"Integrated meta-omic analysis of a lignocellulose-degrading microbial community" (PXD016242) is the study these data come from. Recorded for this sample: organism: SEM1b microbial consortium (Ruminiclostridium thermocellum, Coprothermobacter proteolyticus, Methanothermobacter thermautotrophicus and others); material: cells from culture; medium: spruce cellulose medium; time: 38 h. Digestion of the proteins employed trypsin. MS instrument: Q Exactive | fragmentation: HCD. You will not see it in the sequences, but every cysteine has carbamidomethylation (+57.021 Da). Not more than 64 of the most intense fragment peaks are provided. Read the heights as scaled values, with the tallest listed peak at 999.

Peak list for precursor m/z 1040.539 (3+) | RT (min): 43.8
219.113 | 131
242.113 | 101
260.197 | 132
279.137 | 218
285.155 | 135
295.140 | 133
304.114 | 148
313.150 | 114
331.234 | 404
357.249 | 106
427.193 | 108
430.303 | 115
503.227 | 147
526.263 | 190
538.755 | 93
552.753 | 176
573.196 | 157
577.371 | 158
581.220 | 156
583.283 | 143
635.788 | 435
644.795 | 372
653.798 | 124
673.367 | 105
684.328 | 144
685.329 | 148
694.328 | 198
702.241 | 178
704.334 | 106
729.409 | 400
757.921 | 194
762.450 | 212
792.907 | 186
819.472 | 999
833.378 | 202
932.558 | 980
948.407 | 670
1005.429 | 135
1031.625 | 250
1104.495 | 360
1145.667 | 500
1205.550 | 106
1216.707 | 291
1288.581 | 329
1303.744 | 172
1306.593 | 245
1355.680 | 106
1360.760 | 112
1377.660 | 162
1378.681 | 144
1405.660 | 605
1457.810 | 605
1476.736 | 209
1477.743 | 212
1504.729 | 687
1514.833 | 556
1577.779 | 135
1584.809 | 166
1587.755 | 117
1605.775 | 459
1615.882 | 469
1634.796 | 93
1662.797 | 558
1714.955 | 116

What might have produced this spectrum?
- AFEEAREN[Deamidated]GVTTVVTGPGSANVIGGQFVALK | secure, 98%

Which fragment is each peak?
219.113: b2
242.113: internal-PGS
260.197: y2
285.155: internal-ANV
313.150: internal-TGPG
331.234: y3
427.193: internal-PGSAN
430.303: y4
526.263: internal-PGSANV
552.753: b10++
577.371: y5
644.795: b12-H2O++
653.798: b12++
694.328: b13-H2O++
704.334: b6
729.409: y15++
757.921: y16++
762.450: y7
819.472: y8
833.378: b7
932.558: y9
948.407: b8
1005.429: b9
1031.625: y10
1104.495: b10
1145.667: y11
1205.550: b11
1216.707: y12
1288.581: b12-H2O
1303.744: y13
1306.593: b12
1360.760: y14
1377.660: a13
1405.660: b13
1457.810: y15
1476.736: a14
1477.743: a14 isotope
1504.729: b14
1514.833: y16
1577.779: a15
1587.755: b15-H2O
1605.775: b15
1615.882: y17
1634.796: a16
1662.797: b16
1714.955: y18

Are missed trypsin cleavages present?
Missed cleavages: 1; C-terminal to R6.